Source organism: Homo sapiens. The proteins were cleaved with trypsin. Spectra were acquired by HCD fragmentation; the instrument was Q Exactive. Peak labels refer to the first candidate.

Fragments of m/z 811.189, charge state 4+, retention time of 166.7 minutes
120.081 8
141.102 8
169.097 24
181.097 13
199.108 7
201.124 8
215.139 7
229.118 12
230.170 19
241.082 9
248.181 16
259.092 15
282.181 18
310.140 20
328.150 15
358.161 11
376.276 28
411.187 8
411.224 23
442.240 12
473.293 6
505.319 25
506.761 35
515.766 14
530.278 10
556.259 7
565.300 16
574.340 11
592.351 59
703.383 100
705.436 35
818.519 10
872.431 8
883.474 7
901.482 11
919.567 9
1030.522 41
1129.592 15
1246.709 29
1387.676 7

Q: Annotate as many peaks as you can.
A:
| m/z | ion |
|---|---|
| 376.276 | y1 |
| 505.319 | y2 |
| 592.351 | y3 |
| 705.436 | y4 |
| 818.519 | y5 |
| 919.567 | y6 |
| 1246.709 | y9 |
| 473.293 | b3 |
| 574.340 | b4 |
| 703.383 | b5 |
| 901.482 | b7 |
| 1030.522 | b8 |
| 1129.592 | b9 |
| 1387.676 | b11 |
| 883.474 | b7-H2O |
| 141.102 | int. PA-CO |
| 169.097 | int. PA |
| 181.097 | int. PT-H2O |
| 199.108 | int. PT |
| 201.124 | int. LS |
| 215.139 | int. TL |
| 229.118 | int. EV |
| 241.082 | int. EE-H2O |
| 259.092 | int. EE |
| 282.181 | int. PAL |
| 310.140 | int. TEP-H2O |
| 328.150 | int. TEP |
| 358.161 | int. EVE |
| 411.224 | int. PALE |
| 556.259 | int. PTEVE |
| 230.170 | tag ion |

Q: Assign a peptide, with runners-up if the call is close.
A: [+229.1629]-AATTEPTEVEEVVPALEPTETLLSEK[+229.1629]
Match confidence: 0.99
Could also be: none in contention

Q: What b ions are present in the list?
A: b3, b4, b5, b7, b8, b9 and b11.

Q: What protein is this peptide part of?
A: Bcl-2-like protein 13 (BCL2L13, Q9BXK5), residues 387 to 412.

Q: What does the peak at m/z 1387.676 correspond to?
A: It is b11 at m/z 1387.676: the first 11 residues (AATTEPTEVEE), charge 1+.